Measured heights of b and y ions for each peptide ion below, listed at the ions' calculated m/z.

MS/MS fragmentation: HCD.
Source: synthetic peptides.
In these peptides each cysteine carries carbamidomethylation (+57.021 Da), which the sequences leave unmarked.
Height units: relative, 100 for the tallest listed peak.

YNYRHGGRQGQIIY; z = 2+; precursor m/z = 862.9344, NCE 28
278.11 11 b2
295.17 5 y2
441.18 3 b3
502.74 6 b8++
564.80 3 y10++
566.77 12 b9++
595.28 13 b10++
597.28 34 b4
642.85 5 y11++
659.31 9 b11++
715.86 24 b12++
721.39 2 y6
724.38 10 y12++
734.34 7 b5
772.40 66 b13++
781.40 100 y13++
791.36 2 b6
934.51 3 y8
991.53 13 y9
1004.48 4 b8
1128.59 31 y10

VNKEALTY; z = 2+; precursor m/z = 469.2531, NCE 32
182.08 100 y1
214.12 10 b2
283.13 58 y2
342.21 8 b3
378.72 3 b7++
471.26 9 b4
542.29 16 b5
596.29 1 y5
655.38 19 b6
724.39 15 y6
756.43 7 b7
838.43 19 y7

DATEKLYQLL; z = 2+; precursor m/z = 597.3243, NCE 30
132.10 37 y1
187.07 28 b2
245.19 64 y2
288.12 12 b3
373.24 5 y3
411.21 6 b7++
417.16 10 b4
475.23 15 b8++
531.78 6 b9++
545.26 11 b5
658.34 34 b6
777.49 12 y6
821.40 44 b7
906.53 12 y7
949.46 100 b8
1007.58 15 y8
1062.55 20 b9